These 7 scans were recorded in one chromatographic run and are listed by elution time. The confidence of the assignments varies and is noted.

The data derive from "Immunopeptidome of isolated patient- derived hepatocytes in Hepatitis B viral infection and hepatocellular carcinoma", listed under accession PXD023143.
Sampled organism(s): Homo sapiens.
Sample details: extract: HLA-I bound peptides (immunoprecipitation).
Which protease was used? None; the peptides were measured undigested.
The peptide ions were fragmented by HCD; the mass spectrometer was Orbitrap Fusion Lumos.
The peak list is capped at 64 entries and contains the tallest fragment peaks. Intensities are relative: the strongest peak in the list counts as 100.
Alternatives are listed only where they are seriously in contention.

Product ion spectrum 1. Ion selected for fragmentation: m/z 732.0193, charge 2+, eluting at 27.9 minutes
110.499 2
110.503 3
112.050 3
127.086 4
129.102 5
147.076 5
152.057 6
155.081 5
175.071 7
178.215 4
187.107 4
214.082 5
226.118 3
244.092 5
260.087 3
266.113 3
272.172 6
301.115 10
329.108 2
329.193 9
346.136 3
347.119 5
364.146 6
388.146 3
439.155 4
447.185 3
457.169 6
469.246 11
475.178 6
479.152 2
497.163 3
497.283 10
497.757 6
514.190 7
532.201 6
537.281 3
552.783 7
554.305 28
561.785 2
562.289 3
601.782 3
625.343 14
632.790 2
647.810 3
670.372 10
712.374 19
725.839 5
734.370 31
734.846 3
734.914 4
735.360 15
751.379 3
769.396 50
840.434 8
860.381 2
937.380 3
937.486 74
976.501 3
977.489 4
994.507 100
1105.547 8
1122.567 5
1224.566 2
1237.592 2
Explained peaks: none made
Putative peptide: no confident match

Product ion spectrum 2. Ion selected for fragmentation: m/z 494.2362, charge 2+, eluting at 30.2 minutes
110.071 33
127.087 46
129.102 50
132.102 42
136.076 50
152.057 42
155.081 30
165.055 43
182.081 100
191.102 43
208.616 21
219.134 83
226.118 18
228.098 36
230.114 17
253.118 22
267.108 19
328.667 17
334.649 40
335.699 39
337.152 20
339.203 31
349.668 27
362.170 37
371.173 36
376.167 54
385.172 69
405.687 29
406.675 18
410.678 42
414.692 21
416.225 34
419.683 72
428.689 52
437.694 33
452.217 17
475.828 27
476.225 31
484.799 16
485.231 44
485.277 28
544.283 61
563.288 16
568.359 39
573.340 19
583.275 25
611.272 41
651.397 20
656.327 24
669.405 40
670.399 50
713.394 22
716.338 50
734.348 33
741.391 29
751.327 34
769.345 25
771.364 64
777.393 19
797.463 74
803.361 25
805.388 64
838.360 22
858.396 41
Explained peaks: immonium H at 110.071, y1 at 132.102, y2 at 219.134, b6 2+ at 334.649, b3 at 337.152, b7-H2O 2+ at 376.167, b7 2+ at 385.172, b8-H2O 2+ at 419.683, b8 2+ at 428.689, p-H2O 2+ at 485.231, a5 at 583.275, b5 at 611.272, b7-H2O at 751.327, b7 at 769.345, b8-H2O at 838.360
Putative peptide: [Gln->pyro-Glu]-QPQHHGTSL
Match probability: 0.70
Other contenders: GPVTDDPSSL [0.05]; something else [0.25]
More than one peptide fits the precursor and some of the fragments.

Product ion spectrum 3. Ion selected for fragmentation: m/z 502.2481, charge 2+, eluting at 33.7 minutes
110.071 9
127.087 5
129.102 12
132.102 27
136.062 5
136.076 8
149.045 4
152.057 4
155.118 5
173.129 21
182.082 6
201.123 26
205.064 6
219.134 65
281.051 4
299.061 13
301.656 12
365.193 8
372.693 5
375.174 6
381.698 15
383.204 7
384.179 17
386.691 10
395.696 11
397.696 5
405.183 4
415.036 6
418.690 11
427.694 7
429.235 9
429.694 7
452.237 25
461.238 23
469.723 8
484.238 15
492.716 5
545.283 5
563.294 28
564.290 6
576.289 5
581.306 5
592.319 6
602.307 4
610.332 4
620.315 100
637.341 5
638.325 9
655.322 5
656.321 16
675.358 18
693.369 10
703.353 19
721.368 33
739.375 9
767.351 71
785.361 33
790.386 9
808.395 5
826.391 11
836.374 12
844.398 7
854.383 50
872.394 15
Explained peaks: y1 at 132.102, y2-H2O at 201.123, internal GM[Oxidation] at 205.064, y2 at 219.134, b3-H2O at 365.193, b3 at 383.204, b7-H2O 2+ at 384.179, y4-H2O at 405.183, b8-H2O 2+ at 427.694, b5-H2O at 563.294, b5 at 581.306, a6 at 610.332, b6-H2O at 620.315, b6 at 638.325, internal PRPTGM[Oxidation] at 656.321, b7-CH4SO at 721.368, b7-H2O at 767.351, b7 at 785.361, b8-CH4SO at 808.395, a8 at 844.398, b8-H2O at 854.383, b8 at 872.394
Putative peptide: EPRPTGM[Oxidation]SL
Match probability: 0.95
Calculated mass: 1002.4804 Da; Mass error: +1.2 ppm; Backbone bonds with an ion: 5 of 8

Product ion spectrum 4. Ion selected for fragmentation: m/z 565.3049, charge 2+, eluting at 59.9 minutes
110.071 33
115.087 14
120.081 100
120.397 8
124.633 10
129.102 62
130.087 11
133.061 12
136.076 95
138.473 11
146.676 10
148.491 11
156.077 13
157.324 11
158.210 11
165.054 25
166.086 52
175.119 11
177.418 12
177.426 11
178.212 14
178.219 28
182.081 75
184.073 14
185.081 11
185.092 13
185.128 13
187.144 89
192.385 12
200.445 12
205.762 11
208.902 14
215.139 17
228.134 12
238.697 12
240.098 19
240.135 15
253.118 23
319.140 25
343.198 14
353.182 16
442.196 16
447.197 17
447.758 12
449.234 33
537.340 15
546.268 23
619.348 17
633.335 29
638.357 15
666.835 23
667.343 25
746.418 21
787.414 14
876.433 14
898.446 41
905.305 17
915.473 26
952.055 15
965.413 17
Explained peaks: immonium H at 110.071, immonium Y at 136.076, y1 at 182.081, a2 at 187.144, b2 at 215.139, y2 at 319.140, b3 at 343.198, y3 at 447.197, y4 at 546.268, y6 at 787.414, y7-NH3 at 898.446, y7 at 915.473
Putative peptide: TLQQLVQHY
Match probability: 0.98
Calculated mass: 1128.5928 Da; Mass error: +2.2 ppm; Backbone bonds with an ion: 6 of 8

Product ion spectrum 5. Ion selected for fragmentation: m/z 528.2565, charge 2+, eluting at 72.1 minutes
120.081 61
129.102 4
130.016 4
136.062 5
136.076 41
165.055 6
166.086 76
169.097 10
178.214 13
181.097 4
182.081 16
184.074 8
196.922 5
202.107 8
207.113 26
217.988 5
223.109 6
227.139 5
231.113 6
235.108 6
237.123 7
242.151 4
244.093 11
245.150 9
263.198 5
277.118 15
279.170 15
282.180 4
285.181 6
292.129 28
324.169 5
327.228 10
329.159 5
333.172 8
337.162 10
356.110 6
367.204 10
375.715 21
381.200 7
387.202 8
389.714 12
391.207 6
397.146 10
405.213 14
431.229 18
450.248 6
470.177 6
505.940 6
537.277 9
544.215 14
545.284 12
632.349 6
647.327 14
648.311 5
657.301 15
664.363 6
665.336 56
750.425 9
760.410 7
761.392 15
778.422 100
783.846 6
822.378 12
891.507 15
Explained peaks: immonium F at 120.081, immonium Y at 136.076, y1 at 166.086, y2-H2O at 277.118, b2 at 292.129, b3-H2O at 387.202, b3 at 405.213
Putative peptide: YQIINEEF
Match probability: 0.85
Other contenders: something else [0.15]
Calculated mass: 1054.4971 Da; Mass error: +1.3 ppm; Backbone bonds with an ion: 3 of 7
Probable second peptide in the scan: AQHLSQLLF, 2+, precursor 528.80. Ions: y2 at 279.170, b3 at 337.162, b4 at 450.248, b5 at 537.277, b6 at 665.336, b7 at 778.422, b8 at 891.507

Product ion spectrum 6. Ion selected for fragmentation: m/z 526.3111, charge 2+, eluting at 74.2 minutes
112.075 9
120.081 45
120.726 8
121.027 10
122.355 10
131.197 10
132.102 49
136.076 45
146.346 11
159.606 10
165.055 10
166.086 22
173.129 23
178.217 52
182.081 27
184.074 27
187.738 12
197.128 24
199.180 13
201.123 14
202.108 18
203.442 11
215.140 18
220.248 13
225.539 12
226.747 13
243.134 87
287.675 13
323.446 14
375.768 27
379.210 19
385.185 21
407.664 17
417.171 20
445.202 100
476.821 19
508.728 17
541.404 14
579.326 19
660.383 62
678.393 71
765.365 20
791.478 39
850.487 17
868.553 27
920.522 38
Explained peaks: y1 at 132.102, y2-H2O at 243.134, b3 at 379.210, b5 at 579.326, b6-H2O at 660.383, b6 at 678.393, b7 at 791.478, b8 at 920.522
Putative peptide: LQHLSVLEL
Match probability: 0.90
Calculated mass: 1050.6073 Da; Mass error: +0.3 ppm; Backbone bonds with an ion: 5 of 8

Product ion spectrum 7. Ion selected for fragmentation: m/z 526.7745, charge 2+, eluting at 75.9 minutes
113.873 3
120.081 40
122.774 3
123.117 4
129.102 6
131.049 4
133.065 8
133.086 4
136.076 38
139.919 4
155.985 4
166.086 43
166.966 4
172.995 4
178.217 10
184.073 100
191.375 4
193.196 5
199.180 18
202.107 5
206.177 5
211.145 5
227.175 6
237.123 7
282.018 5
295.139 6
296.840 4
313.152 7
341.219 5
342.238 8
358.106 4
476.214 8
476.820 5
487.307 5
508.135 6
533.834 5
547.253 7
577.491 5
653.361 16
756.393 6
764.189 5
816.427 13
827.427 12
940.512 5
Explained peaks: immonium F at 120.081, immonium Y at 136.076, y1 at 166.086, a2 at 199.180, b2 at 227.175, y2 at 237.123, internal NPT-H2O at 295.139, internal NPT at 313.152, b3 at 341.219, internal PTNY at 476.214, internal PTNYA at 547.253, b6 at 653.361, b7 at 816.427
Putative peptide: ILNPTNYAF
Match probability: 0.90
Calculated mass: 1051.5338 Da; Mass error: +0.6 ppm; Backbone bonds with an ion: 5 of 8